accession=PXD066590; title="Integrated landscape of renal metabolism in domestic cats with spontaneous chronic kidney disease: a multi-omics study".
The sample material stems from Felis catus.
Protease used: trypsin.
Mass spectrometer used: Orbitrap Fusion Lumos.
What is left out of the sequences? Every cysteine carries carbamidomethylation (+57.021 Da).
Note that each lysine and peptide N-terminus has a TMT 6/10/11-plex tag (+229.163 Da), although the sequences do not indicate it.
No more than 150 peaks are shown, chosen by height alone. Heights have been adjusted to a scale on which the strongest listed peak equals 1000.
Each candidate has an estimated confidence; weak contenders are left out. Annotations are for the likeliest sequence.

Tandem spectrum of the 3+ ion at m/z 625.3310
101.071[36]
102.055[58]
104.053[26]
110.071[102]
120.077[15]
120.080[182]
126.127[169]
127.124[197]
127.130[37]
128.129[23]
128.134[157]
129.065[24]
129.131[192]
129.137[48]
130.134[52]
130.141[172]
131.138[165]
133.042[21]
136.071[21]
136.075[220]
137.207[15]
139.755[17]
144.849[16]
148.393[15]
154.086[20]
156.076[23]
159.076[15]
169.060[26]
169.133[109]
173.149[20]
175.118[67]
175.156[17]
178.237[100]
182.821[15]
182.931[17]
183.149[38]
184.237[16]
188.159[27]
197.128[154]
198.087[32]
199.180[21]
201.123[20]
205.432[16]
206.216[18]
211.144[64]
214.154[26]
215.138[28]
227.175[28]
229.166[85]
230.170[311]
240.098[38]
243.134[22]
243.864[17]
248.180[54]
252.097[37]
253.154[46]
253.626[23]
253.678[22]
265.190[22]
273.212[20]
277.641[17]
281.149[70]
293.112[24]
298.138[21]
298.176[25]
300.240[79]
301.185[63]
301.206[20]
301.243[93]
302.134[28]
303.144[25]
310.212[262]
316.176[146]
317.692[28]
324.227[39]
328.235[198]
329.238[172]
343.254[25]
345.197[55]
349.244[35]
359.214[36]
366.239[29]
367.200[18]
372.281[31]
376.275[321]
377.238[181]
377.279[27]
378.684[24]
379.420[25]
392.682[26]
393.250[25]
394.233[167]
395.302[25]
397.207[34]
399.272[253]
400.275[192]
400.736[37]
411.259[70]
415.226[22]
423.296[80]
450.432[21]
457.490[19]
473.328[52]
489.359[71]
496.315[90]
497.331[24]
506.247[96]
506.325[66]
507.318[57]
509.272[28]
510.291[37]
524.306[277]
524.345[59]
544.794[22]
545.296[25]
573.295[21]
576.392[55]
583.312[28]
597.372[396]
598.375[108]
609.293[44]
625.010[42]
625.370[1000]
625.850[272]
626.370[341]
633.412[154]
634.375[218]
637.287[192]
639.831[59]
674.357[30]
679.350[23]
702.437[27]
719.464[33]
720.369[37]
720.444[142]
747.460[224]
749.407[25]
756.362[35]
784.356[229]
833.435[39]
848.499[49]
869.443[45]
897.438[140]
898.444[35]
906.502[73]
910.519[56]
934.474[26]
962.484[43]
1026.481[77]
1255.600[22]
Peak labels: 101.071 [Q immonium], 102.055 [E immonium], 104.053 [M immonium], 120.080 [F immonium], 126.127 [reporter], 127.124 [reporter], 127.130 [reporter], 128.129 [reporter], 128.134 [reporter], 129.131 [reporter], 129.137 [reporter], 130.134 [reporter], 130.141 [reporter], 131.138 [reporter], 230.170 [cleaved tag], 359.214 [b1], 376.275 [y1], 377.279 [y1 iso1], 489.359 [y2], 506.247 [b2], 576.392 [y3], 609.293 [a3], 633.412 [y4], 637.287 [b3], 702.437 [y5-H2O], 720.444 [y5], 756.362 [a4], 784.356 [b4], 833.435 [b5-CH4SO], 848.499 [y6], 869.443 [a5], 897.438 [b5], 898.444 [b5 iso1], 962.484 [b6-CH4SO], 1026.481 [b6]
Best match: EM[Oxidation]MFLEQSGSLK
Certainty: very strong, 98%
Alternative assignments: none
PTMs: oxidation on M2
Matched intensity: 31%
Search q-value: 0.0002
Order not fixed by the main ion series: none